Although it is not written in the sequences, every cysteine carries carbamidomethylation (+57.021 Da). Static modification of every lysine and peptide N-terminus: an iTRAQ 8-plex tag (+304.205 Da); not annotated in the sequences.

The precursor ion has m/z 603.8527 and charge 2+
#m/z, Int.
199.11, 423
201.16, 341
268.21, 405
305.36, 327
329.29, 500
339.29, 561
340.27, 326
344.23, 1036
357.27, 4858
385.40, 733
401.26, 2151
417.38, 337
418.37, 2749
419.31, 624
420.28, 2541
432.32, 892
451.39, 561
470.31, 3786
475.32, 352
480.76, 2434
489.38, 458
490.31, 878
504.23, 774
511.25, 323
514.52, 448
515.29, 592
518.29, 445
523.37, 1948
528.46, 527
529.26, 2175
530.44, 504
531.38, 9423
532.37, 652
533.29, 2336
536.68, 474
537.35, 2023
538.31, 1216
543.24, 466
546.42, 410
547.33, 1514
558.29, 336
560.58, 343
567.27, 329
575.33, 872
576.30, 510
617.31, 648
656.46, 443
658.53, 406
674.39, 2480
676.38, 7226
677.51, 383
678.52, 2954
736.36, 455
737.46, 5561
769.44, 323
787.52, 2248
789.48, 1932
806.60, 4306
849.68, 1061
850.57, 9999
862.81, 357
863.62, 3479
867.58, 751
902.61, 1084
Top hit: LIFQGPLD (0.99)
Calculated mass: 1205.6963 Da
Bond coverage: 5 of 7
Observed mass: 1205.691 Da
Order taken from the database: P6-D8
Interpreted peaks: b(2) at 531.38 | y(6) at 676.38 | b(4) at 806.60 | b(5) at 863.62 | b(3) at 678.52 | b(1) at 418.37 | y(5) at 529.26 | y(4) at 401.26 | y(7) at 789.48 | y(3) at 344.23 | b(2) iso1 at 532.37 | b(1) iso1 at 419.31 | y(5) iso1 at 530.44 | y(6) iso1 at 677.51 | y(5)-18 at 511.25

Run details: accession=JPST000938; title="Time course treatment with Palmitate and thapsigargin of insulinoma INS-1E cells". Taxonomy: Rattus rattus. Sample conditions: material: INS-1E insulinoma cells; strain: INS-1E. The enzyme used for digestion was trypsin. Fragment spectra were generated by CID and measured on LTQ Orbitrap Velos. MS2 resolution: low (0.5 m/z tolerance).